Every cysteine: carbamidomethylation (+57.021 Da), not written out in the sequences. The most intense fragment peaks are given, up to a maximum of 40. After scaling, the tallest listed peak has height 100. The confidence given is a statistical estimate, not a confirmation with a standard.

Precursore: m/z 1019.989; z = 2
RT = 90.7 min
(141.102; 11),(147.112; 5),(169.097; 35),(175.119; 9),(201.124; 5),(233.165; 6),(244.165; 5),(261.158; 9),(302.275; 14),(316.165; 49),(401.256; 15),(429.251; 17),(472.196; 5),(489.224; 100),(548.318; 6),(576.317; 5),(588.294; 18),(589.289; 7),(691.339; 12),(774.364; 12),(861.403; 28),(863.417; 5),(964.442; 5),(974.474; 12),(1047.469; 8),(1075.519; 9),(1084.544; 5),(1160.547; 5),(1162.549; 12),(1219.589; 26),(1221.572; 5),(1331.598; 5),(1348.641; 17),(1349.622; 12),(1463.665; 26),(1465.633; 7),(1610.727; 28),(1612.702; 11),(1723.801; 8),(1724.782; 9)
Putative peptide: PAFLFDEGSTISWVPCGR [very high, 99%]
Molecular formula: C93H135N23O27S
Matched intensity: 85%
Cleavages seen: 14 of 17
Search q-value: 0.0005
Protein match: Phosphoribulokinase (PRK, D8LBI0)
Organism: Ectocarpus siliculosus
Precursor neutral mass: 2037.963 Da
Residues whose order the peaks leave open: P1-A2, P15-G17
Fragment assignments:
(141.102; 11) "a(2)",(147.112; 5) "n/a",(169.097; 35) "b(2)",(175.119; 9) "y(1)",(201.124; 5) "internal-IS",(233.165; 6) "internal-FL-28",(244.165; 5) "n/a",(261.158; 9) "internal-FL",(302.275; 14) "n/a",(316.165; 49) "b(3)",(401.256; 15) "a(4)",(429.251; 17) "b(4)",(472.196; 5) "y(4)-17",(489.224; 100) "y(4)",(548.318; 6) "n/a",(576.317; 5) "b(5)",(588.294; 18) "y(5)",(589.289; 7) "n/a",(691.339; 12) "b(6)",(774.364; 12) "y(6)",(861.403; 28) "y(7)",(863.417; 5) "n/a",(964.442; 5) "b(9)",(974.474; 12) "y(8)",(1047.469; 8) "b(10)-18",(1075.519; 9) "y(9)",(1084.544; 5) "n/a",(1160.547; 5) "b(11)-18",(1162.549; 12) "y(10)",(1219.589; 26) "y(11)",(1221.572; 5) "n/a",(1331.598; 5) "y(12)-17",(1348.641; 17) "y(12)",(1349.622; 12) "n/a",(1463.665; 26) "y(13)",(1465.633; 7) "n/a",(1610.727; 28) "y(14)",(1612.702; 11) "n/a",(1723.801; 8) "y(15)",(1724.782; 9) "n/a"

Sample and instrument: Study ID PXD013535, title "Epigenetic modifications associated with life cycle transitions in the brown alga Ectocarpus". Sample species: Ectocarpus siliculosus. The proteins had been digested by trypsin. Run on Q Exactive HF-X, fragmented with HCD.